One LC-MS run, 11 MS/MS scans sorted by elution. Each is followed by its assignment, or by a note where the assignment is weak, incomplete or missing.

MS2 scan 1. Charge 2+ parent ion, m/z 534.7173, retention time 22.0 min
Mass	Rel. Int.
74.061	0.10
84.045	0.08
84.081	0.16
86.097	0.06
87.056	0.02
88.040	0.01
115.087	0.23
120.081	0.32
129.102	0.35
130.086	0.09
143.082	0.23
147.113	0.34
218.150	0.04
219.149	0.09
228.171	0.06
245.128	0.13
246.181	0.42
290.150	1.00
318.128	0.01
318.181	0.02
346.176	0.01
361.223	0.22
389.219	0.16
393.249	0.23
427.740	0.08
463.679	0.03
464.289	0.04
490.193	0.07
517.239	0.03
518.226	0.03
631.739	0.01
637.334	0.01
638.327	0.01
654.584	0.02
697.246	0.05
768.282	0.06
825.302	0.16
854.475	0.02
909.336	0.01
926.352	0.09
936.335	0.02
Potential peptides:
* AATGACM[+15.9949]T[-18.0106]CNK: 85%
Precursor error: +0.2 ppm | Bonds covered: 5 of 10 | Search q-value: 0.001 | Protein match: Protein AF-10 (Mllt10, O54826)
Peaks accounted for: 147.113 y1 +K | 697.246 y6 | 768.282 y7 +A | 825.302 y8 +G | 926.352 y9 +T | 463.679 y9 2+ | 143.082 b2 +AA | 129.102 y1-H2O | 130.086 y1-NH3 | 490.193 y10-H2O 2+ | 115.087 a2 | 74.061 immonium T | 84.081 immonium K-NH3 | 87.056 immonium N

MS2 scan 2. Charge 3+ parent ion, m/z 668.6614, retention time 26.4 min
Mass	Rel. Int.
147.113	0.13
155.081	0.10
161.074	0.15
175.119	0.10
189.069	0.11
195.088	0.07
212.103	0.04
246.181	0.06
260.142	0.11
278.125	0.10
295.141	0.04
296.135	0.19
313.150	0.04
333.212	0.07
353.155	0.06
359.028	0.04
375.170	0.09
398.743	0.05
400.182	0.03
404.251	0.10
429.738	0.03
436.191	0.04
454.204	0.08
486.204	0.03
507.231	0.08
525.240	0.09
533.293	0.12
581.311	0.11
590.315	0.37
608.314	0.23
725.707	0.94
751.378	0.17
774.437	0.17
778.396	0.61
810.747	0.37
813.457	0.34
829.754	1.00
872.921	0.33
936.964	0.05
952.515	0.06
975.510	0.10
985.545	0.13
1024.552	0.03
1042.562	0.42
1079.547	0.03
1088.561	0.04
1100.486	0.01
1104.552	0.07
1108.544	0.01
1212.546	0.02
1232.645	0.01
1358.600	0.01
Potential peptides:
* MKDQGPDKENSGAVE[+14.0157]ASVK: 45%
Peaks accounted for: 147.113 y1 +K | 246.181 y2 +V | 333.212 y3 +S | 404.251 y4 +A | 774.437 y8 | 975.510 y10 +NS | 1104.552 y11 +E | 1232.645 y12 +K | 751.378 y15 2+ +GPD | 872.921 y17 2+ +DQ | 936.964 y18 2+ +K | 260.142 b2 +MK | 375.170 b3 +D | 1358.600 b13 | 608.314 y12-NH3 2+ | 486.204 b4-NH3

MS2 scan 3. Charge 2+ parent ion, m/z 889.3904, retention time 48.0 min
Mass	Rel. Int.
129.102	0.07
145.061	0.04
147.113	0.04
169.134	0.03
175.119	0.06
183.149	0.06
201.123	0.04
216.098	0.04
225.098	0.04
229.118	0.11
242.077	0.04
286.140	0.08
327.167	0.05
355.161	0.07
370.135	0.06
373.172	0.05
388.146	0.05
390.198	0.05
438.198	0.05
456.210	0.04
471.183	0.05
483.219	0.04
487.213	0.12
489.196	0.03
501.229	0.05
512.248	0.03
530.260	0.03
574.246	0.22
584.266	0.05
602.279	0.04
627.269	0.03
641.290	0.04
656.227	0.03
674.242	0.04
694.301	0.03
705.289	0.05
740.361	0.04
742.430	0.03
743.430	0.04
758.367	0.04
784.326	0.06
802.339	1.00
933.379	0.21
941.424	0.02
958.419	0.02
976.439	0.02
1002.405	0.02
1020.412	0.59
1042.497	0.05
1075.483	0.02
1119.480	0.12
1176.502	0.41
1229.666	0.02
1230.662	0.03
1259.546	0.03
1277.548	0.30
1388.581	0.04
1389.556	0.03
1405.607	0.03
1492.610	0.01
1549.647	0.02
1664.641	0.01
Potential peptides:
* LDGSQTGVSMPMSGN[-17.0265]GEK: 70%
Peaks accounted for: 147.113 y1 +K | 487.213 y5 | 574.246 y6 +S | 705.289 y7 +M | 802.339 y8 +P | 933.379 y9 +M | 1020.412 y10 +S | 1119.480 y11 +V | 1176.502 y12 +G | 1277.548 y13 +T | 1405.607 y14 +Q | 229.118 b2 +LD | 286.140 b3 +G | 373.172 b4 +S | 501.229 b5 +Q | 602.279 b6 +T | 758.367 b8 +GV | 976.439 b10 +SM | 129.102 y1-H2O | 784.326 y8-H2O | 1002.405 y10-H2O | 1259.546 y13-H2O | 1388.581 y14-NH3 | 694.301 y14-H2O 2+ | 355.161 b4-H2O | 483.219 b5-H2O | 584.266 b6-H2O | 641.290 b7-H2O | 740.361 b8-H2O | 201.123 a2 | 145.061 GS internal | 216.098 SQ internal | 242.077 SGN[-17.0265] internal | 388.146 DGSQ internal

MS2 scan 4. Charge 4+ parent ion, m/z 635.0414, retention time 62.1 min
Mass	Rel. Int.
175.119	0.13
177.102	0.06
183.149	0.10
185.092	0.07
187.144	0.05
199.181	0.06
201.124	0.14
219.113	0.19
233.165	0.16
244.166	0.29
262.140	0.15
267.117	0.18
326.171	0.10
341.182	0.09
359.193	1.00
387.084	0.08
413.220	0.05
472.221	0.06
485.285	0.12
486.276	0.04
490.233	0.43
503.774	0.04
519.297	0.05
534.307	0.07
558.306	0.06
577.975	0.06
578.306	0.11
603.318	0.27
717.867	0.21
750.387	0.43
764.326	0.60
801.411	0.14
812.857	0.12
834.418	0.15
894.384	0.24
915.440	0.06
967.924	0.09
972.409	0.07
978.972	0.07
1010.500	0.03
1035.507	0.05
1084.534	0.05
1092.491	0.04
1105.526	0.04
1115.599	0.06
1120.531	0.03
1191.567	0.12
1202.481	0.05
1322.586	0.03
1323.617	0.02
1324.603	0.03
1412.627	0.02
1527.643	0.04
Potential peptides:
* CNM[+15.9949]D[-18.0106]QAGRPKCPLDPYFIMPDK: 30%
Peaks accounted for: 262.140 y2 +DK | 359.193 y3 +P | 490.233 y4 +M | 603.318 y5 +I | 750.387 y6 +F | 1010.500 y8 +PY | 1202.481 b11 | 1412.627 b13 +PL | 1527.643 b14 +D | 764.326 b14 2+ | 812.857 b15 2+ +P | 894.384 b16 2+ +Y | 967.924 b17 2+ +F | 341.182 y3-H2O | 472.221 y4-H2O | 326.171 PLD internal

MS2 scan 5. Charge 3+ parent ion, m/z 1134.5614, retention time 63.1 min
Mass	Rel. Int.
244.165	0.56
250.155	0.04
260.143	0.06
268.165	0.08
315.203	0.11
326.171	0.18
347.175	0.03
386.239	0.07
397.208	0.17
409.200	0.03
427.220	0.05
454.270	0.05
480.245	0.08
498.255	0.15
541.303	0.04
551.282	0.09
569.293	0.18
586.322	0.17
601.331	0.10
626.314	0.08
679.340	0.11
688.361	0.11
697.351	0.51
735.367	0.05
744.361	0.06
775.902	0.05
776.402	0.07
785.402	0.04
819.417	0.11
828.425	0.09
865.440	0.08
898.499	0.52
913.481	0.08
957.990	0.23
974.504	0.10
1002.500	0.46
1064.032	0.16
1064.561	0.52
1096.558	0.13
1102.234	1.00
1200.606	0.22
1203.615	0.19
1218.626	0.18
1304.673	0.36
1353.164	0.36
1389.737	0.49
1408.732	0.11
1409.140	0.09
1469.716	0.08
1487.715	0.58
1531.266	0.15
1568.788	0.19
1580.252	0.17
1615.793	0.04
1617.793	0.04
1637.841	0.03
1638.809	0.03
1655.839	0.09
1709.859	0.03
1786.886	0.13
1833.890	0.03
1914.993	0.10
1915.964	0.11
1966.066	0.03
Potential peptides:
* APVETAQPAHPSPVSVSMKPDLPS[+79.9663]PLSSQAAPK: 95%
Precursor error: -3.4 ppm | Bonds covered: 19 of 32 | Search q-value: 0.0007 | Protein match: Msx2-interacting protein (Spen, Q62504)
Peaks accounted for: 244.165 y2 +PK | 315.203 y3 +A | 386.239 y4 +A | 601.331 y6 +SQ | 688.361 y7 +S | 898.499 y9 +PL | 1487.715 y14 | 744.361 y14 2+ | 1833.890 y17 +SMK | 1200.606 y23 2+ | 1353.164 y26 2+ +PAH | 268.165 b3 +APV | 397.208 b4 +E | 498.255 b5 +T | 569.293 b6 +A | 697.351 b7 +Q | 865.440 b9 +PA | 1002.500 b10 +H | 735.367 b15 2+ | 1655.839 b17 +VS | 828.425 b17 2+ | 1786.886 b18 +M | 957.990 b19 2+ +K | 1064.032 b21 2+ +PD | 1389.737 y14-H3PO4 | 250.155 b3-H2O | 480.245 b5-H2O | 551.282 b6-H2O | 679.340 b7-H2O | 775.902 b16-H2O 2+ | 1637.841 b17-H2O | 1638.809 b17-NH3 | 819.417 b17-H2O 2+ | 1203.615 b24-H3PO4 2+ | 974.504 a10 | 260.143 MK internal | 326.171 PVE internal | 347.175 SMK internal | 427.220 PVET internal | 626.314 PVETAQ internal | 776.402 b16-H2O 2+ M+1

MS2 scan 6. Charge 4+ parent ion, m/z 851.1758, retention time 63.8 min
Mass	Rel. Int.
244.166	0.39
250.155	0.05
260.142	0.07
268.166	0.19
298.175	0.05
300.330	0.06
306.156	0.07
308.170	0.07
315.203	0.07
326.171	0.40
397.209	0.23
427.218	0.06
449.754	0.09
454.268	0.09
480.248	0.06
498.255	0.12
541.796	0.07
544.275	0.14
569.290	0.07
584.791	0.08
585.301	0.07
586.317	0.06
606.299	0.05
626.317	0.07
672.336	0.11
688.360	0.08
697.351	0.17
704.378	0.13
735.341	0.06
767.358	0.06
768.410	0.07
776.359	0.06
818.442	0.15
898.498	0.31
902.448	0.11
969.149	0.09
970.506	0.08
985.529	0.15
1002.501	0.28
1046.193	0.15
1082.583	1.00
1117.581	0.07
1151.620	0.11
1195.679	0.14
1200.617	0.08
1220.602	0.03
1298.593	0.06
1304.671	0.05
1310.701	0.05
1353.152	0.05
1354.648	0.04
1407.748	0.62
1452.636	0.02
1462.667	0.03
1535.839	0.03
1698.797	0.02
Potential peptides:
* APVETAQPAHPS[+79.9663]PVSVSMKPDLPSPLSSQAAPK: 95%
Precursor error: +0.1 ppm | Bonds covered: 17 of 32 | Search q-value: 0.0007 | Protein match: Msx2-interacting protein (Spen, Q62504)
Peaks accounted for: 244.166 y2 +PK | 315.203 y3 +A | 688.360 y7 | 898.498 y9 +PL | 449.754 y9 2+ | 985.529 y10 +S | 1082.583 y11 +P | 541.796 y11 2+ | 1195.679 y12 +L | 1310.701 y13 +D | 1407.748 y14 +P | 704.378 y14 2+ | 1535.839 y15 +K | 970.506 y19 2+ | 902.448 y26 3+ | 268.166 b3 +APV | 397.209 b4 +E | 498.255 b5 +T | 569.290 b6 +A | 697.351 b7 +Q | 1002.501 b10 +PAH | 1462.667 b14 | 298.175 y3-NH3 | 1151.620 y23-H3PO4 2+ | 250.155 b3-H2O | 480.248 b5-H2O | 584.791 b12-H3PO4 2+ | 260.142 MK internal | 306.156 PAH internal | 326.171 PVE internal | 427.218 PVET internal | 454.268 KPDL internal | 626.317 PVETAQ internal

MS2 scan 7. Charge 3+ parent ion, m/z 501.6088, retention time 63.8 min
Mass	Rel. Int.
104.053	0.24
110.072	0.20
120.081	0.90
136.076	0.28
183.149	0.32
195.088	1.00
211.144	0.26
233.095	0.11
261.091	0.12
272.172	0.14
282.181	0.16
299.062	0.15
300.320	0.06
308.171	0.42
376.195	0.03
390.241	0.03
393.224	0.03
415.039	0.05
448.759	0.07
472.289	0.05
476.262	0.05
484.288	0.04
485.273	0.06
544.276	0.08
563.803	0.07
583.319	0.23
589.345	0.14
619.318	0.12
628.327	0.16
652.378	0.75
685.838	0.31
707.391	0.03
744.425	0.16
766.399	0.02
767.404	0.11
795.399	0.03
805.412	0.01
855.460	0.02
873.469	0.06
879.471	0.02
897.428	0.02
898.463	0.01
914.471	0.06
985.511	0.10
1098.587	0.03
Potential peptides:
* GHIPLAFDPT[-18.0106]SIPR: 80%
Peaks accounted for: 272.172 y2 +PR | 472.289 y4 +SI | 652.378 y6 +PT[-18.0106] | 767.404 y7 +D | 914.471 y8 +F | 985.511 y9 +A | 1098.587 y10 +L | 195.088 b2 +GH | 308.171 b3 +I | 589.345 b6 +PLA | 183.149 IP-CO internal | 211.144 IP internal | 282.181 PLA internal | 544.276 PLAFD internal | 110.072 immonium H | 120.081 immonium F

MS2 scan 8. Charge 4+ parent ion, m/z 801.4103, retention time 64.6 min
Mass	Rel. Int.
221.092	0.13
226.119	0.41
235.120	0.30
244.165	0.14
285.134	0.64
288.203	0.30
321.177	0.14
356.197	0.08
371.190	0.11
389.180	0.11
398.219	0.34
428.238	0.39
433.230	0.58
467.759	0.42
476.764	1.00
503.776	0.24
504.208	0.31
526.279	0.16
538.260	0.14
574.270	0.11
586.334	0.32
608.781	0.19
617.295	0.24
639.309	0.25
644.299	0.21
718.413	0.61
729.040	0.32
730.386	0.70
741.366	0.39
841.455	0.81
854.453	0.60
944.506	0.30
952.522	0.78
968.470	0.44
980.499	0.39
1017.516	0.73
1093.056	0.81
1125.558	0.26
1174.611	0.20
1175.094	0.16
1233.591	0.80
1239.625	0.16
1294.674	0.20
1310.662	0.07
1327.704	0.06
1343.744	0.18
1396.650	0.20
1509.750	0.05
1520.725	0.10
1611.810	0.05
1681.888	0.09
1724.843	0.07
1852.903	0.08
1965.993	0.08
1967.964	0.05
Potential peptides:
* FHLQNTLYPQYDPVYRVDPHGGGLLSSK picked at isotope +1: 90%
Bonds covered: 12 of 27 | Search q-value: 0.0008 | Protein match: Nipped-B-like protein (Nipbl, Q6KCD5)
Peaks accounted for: 321.177 y3 +SSK | 718.413 y8 | 428.238 y9 2+ +H | 952.522 y10 +P | 476.764 y10 2+ | 841.455 y16 2+ | 980.499 y18 2+ +YD | 1093.056 y20 2+ +PQ | 729.040 y20 3+ | 285.134 b2 +FH | 398.219 b3 +L | 526.279 b4 +Q | 741.366 b6 +NT | 371.190 b6 2+ | 854.453 b7 +L | 1017.516 b8 +Y | 1520.725 b12 | 1125.558 b18 2+ | 467.759 y10-H2O 2+ | 226.119 PQ internal | 235.120 PH internal | 389.180 YPQ internal | 504.208 PQYD internal | 730.386 PVYRVD internal

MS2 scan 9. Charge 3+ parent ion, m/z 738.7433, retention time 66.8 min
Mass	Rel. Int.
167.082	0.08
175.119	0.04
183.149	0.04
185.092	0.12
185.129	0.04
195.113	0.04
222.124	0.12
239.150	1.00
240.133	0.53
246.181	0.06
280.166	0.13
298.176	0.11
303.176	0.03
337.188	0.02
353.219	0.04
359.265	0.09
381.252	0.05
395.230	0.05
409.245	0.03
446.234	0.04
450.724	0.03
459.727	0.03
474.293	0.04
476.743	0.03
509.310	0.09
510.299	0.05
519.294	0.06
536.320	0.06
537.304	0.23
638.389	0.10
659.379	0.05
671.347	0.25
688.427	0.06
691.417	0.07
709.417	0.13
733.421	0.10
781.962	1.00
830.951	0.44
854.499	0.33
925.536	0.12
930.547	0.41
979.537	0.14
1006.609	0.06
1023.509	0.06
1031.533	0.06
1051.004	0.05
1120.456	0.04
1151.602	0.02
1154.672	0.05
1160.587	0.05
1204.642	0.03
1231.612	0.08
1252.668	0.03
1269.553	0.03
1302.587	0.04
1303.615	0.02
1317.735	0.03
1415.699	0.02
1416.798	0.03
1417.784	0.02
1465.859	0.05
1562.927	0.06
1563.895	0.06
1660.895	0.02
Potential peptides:
* QKPSIPPTLTKAPS[+79.9663]LTDLVK: 95%
Precursor error: +0.4 ppm | Bonds covered: 10 of 19 | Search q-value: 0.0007
Peaks accounted for: 246.181 y2 +VK | 359.265 y3 +L | 474.293 y4 +D | 688.427 y6 +LT | 476.743 y8 2+ +PS[+79.9663] | 1023.509 y9 +A | 1151.602 y10 +K | 1252.668 y11 +T | 1660.895 y15 | 830.951 y15 2+ | 979.537 y18 2+ +PSI | 854.499 y8-H3PO4 | 925.536 y9-H3PO4 | 1154.672 y11-H3PO4 | 1465.859 y14-H3PO4 | 1562.927 y15-H3PO4 | 781.962 y15-H3PO4 2+ | 930.547 y18-H3PO4 2+ | 239.150 b2-H2O | 240.133 b2-NH3 | 337.188 b3-NH3 | 536.320 b5-H2O | 537.304 b5-NH3 | 167.082 PS-H2O internal | 185.092 PS internal | 195.113 PP internal | 280.166 PSI-H2O internal | 298.176 PSI internal | 395.230 PSIP internal | 409.245 IPPT internal | 638.389 PPTLTK internal

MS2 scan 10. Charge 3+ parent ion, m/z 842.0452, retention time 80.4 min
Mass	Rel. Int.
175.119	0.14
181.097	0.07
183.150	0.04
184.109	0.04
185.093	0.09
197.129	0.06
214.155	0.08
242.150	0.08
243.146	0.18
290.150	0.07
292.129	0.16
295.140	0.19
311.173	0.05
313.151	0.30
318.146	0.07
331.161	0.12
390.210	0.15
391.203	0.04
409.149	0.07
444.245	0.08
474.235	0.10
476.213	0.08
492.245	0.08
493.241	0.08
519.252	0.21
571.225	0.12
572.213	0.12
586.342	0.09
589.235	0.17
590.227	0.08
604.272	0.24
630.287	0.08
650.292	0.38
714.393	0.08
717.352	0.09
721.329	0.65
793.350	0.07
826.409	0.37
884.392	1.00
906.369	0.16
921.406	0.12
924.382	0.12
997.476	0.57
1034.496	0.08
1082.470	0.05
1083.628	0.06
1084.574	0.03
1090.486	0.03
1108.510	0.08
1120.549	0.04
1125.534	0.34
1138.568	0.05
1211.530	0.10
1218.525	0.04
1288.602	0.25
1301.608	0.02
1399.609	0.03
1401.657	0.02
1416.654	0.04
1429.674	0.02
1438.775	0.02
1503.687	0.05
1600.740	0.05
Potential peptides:
* QLS[+79.9663]PTPGYPSQYQLYAMENTR: 95%
Precursor error: -0.1 ppm | Bonds covered: 14 of 20 | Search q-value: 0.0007 | Protein match: Nuclear receptor corepressor 1 (Ncor1, Q60974)
Peaks accounted for: 175.119 y1 +R | 390.210 y3 +NT | 519.252 y4 +E | 650.292 y5 +M | 721.329 y6 +A | 884.392 y7 +Y | 997.476 y8 +L | 1125.534 y9 +Q | 1288.602 y10 +Y | 1416.654 y11 +Q | 1503.687 y12 +S | 1600.740 y13 +P | 242.150 b2 +QL | 409.149 b3 +S[+79.9663] | 924.382 b8 | 1108.510 y9-NH3 | 311.173 b3-H3PO4 | 589.235 b5-H2O | 590.227 b5-NH3 | 826.409 b8-H3PO4 | 906.369 b8-H2O | 1218.525 b11-H2O | 1301.608 b12-H3PO4 | 1429.674 b13-H3PO4 | 214.155 a2 | 185.093 PS internal | 292.129 QY internal | 295.140 PSQ-H2O internal | 313.151 PSQ internal | 318.146 PGY internal | 476.213 YPSQ internal | 604.272 PSQYQ internal | 630.287 PGYPSQ internal | 717.352 PSQYQL internal

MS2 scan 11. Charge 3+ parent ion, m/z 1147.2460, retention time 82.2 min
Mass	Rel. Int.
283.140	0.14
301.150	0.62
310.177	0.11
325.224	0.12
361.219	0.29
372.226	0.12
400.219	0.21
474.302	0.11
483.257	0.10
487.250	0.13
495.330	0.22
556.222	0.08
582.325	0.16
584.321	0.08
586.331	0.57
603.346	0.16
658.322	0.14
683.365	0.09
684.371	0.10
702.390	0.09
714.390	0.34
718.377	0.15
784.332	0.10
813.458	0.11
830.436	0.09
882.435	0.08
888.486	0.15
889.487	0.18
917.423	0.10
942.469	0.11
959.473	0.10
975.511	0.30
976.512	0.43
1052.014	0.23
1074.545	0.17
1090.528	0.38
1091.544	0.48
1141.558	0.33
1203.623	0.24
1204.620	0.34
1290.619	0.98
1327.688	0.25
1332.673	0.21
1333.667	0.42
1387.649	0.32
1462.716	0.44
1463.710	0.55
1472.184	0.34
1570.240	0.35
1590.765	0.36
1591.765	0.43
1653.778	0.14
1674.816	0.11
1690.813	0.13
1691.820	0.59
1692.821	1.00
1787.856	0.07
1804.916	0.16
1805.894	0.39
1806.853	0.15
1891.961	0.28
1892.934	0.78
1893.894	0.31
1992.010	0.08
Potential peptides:
* GLKPVPDDEVIDLYGGTQHIPLYQMSGFYGK picked at isotope +2: 50%
Peaks accounted for: 658.322 y6 | 917.423 y8 +QM | 1290.619 y11 +PLY | 942.469 y17 2+ | 1472.184 y26 2+ | 1570.240 y28 2+ +PV | 495.330 b5 | 582.325 b11 2+ | 1074.545 b20 2+ | 1462.716 b27 2+ | 1463.710 y26-NH3 2+ | 325.224 KPV internal | 556.222 PDDEV internal

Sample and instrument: The analysed material came from Mus musculus. The sample was digested using trypsin. Fragment spectra were generated by HCD and measured on Q Exactive HF-X.